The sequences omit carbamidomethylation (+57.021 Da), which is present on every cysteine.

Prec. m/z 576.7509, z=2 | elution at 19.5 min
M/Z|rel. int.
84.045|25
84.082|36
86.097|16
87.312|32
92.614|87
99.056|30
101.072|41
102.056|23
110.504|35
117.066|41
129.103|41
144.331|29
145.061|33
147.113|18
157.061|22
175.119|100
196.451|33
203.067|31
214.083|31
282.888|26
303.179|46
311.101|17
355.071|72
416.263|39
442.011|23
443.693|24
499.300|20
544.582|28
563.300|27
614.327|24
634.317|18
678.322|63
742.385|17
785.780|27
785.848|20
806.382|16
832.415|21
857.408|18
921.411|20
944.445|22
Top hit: GSSDQDM[Oxidation]LQR [very strong]
Elemental formula: C43H73N15O20S
Error: -0.4 ppm
Bonds covered: 8 of 9
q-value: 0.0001
Measured neutral mass: 1151.487 Da
Peaks accounted for:
immonium Q-NH3 84.045
immonium L/I 86.097
immonium Q 101.072
a_2 117.066
b_2 145.061
y_1 175.119
b_3-H2O 214.083
y_2 303.179
y_3 416.263
y_4-CH4SO 499.300
y_4 563.300
y_5-CH4SO 614.327
y_5 678.322
y_6-CH4SO 742.385
y_6 806.382
y_7-CH4SO 857.408
y_7 921.411
y_8-CH4SO 944.445

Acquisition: Origin (species): Sparus aurata. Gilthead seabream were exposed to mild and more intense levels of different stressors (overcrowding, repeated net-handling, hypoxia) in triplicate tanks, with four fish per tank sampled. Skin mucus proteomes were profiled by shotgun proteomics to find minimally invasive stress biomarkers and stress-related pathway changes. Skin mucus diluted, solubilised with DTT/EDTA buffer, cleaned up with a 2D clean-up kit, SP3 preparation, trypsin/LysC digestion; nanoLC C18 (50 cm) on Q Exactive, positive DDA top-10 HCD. The sample: material: skin mucus; treatment: repeated net-handling. Enzymatic digestion was performed using trypsin. MS/MS acquired on Q Exactive.